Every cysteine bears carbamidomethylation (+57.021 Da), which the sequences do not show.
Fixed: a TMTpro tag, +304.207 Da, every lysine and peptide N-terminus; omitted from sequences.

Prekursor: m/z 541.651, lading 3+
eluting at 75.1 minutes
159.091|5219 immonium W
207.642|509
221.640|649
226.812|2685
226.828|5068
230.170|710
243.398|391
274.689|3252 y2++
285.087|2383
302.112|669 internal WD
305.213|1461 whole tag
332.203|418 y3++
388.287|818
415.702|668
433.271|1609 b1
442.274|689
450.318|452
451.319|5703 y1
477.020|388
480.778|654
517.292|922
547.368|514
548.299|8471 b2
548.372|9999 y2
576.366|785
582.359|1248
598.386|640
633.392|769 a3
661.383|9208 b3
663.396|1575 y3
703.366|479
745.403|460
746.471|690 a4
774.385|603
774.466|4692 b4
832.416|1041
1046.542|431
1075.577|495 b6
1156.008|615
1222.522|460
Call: QDLLWDPK
P(correct): 98%
Modifications: only the fixed ones | Share of listed intensity explained: 69% | Bond coverage: 7 of 7 | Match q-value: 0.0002 | Organism: Bdellovibrio bacteriovorus

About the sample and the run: Species: Bdellovibrio bacteriovorus HD100. Sample details: strain: HD100 and K-12 MG1655; material: cell pellet; genotype: wild type; medium: Ca/HEPES buffer. Proteolysis was carried out with trypsin. Measured on Orbitrap Fusion Lumos.